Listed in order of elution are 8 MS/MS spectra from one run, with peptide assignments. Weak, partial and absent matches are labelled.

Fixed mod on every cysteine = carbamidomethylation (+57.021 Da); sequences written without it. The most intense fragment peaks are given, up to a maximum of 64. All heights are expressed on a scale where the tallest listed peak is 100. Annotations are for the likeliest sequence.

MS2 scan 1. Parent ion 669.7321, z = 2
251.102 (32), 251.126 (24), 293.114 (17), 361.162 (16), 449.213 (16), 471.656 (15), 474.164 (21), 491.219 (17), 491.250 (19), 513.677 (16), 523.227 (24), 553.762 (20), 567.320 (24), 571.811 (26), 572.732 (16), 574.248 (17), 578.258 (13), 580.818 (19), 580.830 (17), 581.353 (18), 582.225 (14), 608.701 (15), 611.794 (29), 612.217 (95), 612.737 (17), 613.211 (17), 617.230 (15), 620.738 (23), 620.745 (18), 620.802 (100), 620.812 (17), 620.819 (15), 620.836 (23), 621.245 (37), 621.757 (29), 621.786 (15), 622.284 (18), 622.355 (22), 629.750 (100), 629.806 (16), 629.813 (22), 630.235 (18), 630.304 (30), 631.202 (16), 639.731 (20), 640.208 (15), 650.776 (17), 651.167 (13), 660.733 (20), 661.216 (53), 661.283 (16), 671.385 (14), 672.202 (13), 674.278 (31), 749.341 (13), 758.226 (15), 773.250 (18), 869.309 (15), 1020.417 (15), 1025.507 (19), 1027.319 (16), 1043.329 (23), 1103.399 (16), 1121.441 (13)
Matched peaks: a2 (251.10) | y3 (574.25) | y7^2+ (612.22) | precursor-H3PO4^2+ (620.75) | b4 (651.17) | precursor-H2O^2+ (660.73) | precursor-NH3^2+ (661.22) | y6-NH3 (1043.33)
Best candidate: DYEY[+79.9663]NRY[+79.9663]R (prob. 0.65) or DY[+79.9663]EYNRY[+79.9663]R (prob. 0.20)

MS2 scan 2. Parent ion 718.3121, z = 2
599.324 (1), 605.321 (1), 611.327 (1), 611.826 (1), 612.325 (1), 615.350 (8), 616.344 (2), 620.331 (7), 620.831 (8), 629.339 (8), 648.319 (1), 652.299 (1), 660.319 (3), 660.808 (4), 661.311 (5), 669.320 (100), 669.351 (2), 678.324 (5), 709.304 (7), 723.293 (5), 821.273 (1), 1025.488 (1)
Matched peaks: y5 (615.35) | precursor-H3PO4^2+ (669.32) | precursor-H2O^2+ (709.30) | b6-H3PO4 (723.29) | b6 (821.27) | y8 (1025.49)
Best candidate: RS[+79.9663]SRSS[+79.9663]PELTR (prob. 0.20) or RSS[+79.9663]RSS[+79.9663]PELTR (prob. 0.20) or RSSRS[+79.9663]S[+79.9663]PELTR (prob. 0.10)

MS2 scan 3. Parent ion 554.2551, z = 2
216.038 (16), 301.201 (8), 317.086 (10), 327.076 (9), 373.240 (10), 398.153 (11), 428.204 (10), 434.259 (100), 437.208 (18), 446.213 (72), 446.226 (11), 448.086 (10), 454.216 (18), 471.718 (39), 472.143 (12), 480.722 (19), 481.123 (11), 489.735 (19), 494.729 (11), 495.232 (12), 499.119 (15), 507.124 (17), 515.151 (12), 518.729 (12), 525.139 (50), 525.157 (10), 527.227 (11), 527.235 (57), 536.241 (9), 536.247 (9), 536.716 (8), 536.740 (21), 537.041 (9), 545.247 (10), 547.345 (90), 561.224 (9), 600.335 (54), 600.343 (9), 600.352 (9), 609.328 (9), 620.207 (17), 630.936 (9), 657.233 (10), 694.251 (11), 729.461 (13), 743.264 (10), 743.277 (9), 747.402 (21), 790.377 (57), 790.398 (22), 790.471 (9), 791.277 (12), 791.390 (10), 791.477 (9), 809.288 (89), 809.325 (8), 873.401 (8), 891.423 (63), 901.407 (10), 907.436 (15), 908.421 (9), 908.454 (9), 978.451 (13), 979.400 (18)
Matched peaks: y4 (434.26) | y7-H2O^2+ (437.21) | y7^2+ (446.21) | y8-H2O^2+ (480.72) | y8^2+ (489.74) | precursor-H2O^2+ (545.25) | y5 (547.35) | b6-H2O (743.26) | y6 (790.38) | y7-H2O (873.40) | y7 (891.42) | y8 (978.45)
Best candidate: ESTY[+79.9663]LSSLK (prob. 0.99)
Error: +5.4 ppm

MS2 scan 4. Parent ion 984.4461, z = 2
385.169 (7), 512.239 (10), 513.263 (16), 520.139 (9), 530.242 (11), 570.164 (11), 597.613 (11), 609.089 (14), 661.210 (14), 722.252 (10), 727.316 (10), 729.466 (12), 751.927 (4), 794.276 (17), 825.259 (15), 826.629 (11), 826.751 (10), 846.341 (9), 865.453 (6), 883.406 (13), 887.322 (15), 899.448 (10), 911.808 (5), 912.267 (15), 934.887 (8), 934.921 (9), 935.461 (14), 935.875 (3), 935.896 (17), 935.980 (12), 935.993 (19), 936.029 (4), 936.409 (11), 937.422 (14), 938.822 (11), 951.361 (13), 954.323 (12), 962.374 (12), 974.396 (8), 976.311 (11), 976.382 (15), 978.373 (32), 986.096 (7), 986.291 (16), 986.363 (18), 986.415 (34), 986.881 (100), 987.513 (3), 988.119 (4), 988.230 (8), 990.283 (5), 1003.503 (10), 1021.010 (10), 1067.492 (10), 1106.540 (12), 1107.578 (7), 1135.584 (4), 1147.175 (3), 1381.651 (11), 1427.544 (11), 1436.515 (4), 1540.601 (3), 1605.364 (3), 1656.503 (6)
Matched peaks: precursor-H3PO4^2+ (935.46) | y9 (1106.54) | b15 (1427.54) | b16 (1540.60)
Best candidate: SSSQSGSGPSSPDS[+79.9663]VLRPR (prob. 0.25) or SSSQSGSGPSS[+79.9663]PDSVLRPR (prob. 0.15) or SSSQSGSGPS[+79.9663]SPDSVLRPR (prob. 0.05)

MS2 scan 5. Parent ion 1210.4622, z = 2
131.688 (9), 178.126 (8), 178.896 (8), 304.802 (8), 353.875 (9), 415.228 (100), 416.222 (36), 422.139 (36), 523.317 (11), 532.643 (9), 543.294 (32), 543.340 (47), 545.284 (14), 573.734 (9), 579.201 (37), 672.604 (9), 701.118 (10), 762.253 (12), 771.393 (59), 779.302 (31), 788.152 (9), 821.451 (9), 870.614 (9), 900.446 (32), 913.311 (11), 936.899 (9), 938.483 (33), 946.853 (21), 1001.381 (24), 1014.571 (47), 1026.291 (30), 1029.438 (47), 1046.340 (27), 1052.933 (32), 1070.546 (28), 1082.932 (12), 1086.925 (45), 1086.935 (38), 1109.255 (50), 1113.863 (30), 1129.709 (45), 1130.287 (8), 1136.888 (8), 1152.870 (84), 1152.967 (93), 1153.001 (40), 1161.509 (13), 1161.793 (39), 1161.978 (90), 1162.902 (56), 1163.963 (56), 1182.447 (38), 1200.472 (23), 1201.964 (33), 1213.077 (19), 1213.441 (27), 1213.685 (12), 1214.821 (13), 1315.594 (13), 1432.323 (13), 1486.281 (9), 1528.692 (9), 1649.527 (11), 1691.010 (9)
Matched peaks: y5 (415.23) | b4 (422.14) | y7 (543.29) | y9 (771.39) | y10 (900.45) | y12 (1070.55) | y24^2+ (1086.94) | precursor-NH3^2+ (1201.96) | b17 (1649.53)
Best candidate: CSSSSGGGSS[+79.9663]GDEDGLELDGAPGGGK (prob. 0.25) or CSSSS[+79.9663]GGGSSGDEDGLELDGAPGGGK (prob. 0.25) or CSSSSGGGS[+79.9663]SGDEDGLELDGAPGGGK (prob. 0.20) or CSSS[+79.9663]SGGGSSGDEDGLELDGAPGGGK (prob. 0.10)

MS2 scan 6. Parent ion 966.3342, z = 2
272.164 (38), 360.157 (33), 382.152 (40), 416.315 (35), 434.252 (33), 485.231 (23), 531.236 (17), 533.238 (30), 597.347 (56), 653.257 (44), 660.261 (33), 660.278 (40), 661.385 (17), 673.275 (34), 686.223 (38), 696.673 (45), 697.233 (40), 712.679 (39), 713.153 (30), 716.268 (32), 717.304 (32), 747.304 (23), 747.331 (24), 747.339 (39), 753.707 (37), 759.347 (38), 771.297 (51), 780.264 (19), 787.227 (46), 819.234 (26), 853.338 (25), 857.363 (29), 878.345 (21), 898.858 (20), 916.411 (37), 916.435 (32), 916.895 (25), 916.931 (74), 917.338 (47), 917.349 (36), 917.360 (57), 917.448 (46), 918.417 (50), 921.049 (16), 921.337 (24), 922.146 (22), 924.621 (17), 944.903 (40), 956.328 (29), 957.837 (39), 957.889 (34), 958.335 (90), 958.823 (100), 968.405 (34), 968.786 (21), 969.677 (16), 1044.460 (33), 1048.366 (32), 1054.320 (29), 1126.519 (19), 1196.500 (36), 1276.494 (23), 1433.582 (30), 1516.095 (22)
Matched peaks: y3 (531.24) | y4 (660.28) | y5 (747.30) | y6 (878.35) | precursor-H3PO4^2+ (917.35) | b7 (1054.32)
Best candidate: KDDY[+79.9663]EYCMSEY[+79.9663]LR (prob. 0.50) or KDDYEY[+79.9663]CMSEY[+79.9663]LR (prob. 0.40)

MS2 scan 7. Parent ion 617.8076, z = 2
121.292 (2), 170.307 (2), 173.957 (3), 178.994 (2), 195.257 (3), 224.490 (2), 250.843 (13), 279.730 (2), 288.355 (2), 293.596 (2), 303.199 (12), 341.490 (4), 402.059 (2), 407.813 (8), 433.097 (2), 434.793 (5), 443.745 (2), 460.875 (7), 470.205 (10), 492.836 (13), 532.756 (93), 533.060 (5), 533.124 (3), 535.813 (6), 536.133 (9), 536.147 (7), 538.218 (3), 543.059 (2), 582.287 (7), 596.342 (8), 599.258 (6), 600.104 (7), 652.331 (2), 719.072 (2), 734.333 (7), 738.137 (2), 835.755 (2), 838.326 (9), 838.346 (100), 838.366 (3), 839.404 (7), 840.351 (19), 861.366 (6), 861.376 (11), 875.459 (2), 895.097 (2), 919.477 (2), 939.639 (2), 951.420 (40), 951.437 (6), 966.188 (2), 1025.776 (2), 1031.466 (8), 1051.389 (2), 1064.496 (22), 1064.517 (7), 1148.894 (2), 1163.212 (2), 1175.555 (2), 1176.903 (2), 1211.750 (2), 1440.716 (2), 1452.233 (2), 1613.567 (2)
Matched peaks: y3 (303.20) | int LLY[+79.9663] (470.21) | y8^2+ (532.76) | y9^2+ (582.29) | y6 (838.35) | y7 (951.42) | b8 (1031.47) | y8 (1064.50)
Best candidate: AVLLY[+79.9663]EYVGK (prob. 0.60) or AVLLYEY[+79.9663]VGK (prob. 0.30)

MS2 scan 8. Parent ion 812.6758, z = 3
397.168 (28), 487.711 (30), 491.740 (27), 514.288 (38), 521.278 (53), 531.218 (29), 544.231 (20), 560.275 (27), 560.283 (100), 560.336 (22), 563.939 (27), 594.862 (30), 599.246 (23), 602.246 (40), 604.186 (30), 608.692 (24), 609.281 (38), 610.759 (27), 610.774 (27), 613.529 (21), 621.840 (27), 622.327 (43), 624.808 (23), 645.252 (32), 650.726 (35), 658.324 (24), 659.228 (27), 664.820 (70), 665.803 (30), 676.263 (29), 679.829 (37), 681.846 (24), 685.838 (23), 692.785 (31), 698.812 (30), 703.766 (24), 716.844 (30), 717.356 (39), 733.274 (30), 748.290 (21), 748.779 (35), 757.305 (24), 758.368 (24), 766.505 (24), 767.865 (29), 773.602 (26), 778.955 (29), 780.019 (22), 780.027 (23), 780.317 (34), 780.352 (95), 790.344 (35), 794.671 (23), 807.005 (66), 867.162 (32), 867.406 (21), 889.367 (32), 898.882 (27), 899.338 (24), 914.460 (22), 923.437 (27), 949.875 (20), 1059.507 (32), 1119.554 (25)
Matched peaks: y4 (521.28) | y9^2+ (560.28) | y5 (622.33) | y10^2+ (624.81) | b11-NH3^2+ (650.73) | b11^2+ (659.23) | b6-H2O (676.26) | y12^2+ (716.84) | b13-H2O^2+ (748.29) | b13-NH3^2+ (748.78) | b13^2+ (757.31) | y13-H3PO4^2+ (758.37) | precursor-H3PO4^3+ (780.02) | precursor-NH3^3+ (807.01) | y15-NH3^2+ (898.88) | b15-NH3^2+ (899.34) | y7 (923.44) | b16-NH3^2+ (949.88) | y9 (1119.55)
Best candidate: EKT[+79.9663]PSAET[+79.9663]PSEPVDWTFAQR (prob. 0.45) or EKT[+79.9663]PS[+79.9663]AETPSEPVDWTFAQR (prob. 0.20) or EKTPS[+79.9663]AET[+79.9663]PSEPVDWTFAQR (prob. 0.20)

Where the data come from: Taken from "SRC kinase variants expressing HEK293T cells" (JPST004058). The sample was obtained from Homo sapiens. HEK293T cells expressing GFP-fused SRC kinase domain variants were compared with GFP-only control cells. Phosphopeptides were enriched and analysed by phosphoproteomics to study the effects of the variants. Experimental condition: strain: HEK293T; material: cell lysate; extract: TiO2 phosphopeptide enrichment. Digest: trypsin.